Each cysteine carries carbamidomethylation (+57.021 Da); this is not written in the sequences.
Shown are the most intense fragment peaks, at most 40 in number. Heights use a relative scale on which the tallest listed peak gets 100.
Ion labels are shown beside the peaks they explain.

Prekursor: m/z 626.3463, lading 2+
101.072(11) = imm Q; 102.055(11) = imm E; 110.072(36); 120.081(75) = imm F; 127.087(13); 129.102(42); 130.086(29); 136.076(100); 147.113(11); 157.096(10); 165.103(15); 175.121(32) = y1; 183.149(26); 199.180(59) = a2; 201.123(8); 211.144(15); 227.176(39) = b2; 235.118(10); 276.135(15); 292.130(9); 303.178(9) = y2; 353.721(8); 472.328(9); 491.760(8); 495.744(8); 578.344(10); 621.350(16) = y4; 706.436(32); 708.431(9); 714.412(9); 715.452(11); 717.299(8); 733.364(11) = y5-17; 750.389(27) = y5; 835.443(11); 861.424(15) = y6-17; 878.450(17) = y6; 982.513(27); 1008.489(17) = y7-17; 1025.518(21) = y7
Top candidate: ILFQEFK[Carbamyl]QR, good
Mods: carbamylation on K7
Error: +0.7 ppm
Explained intensity: 42%
Cleavages seen: 6 of 8
Source protein: Myosin motor domain-containing protein (DPMN_026642, A0A9D4RDQ0)
Protein's organism: Dreissena polymorpha
Order not shown by the fragments: F6-K7

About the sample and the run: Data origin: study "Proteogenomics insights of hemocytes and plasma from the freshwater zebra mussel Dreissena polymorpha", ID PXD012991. The analysed material came from Dreissena polymorpha. The digestion used trypsin. The peptides were measured on Q Exactive.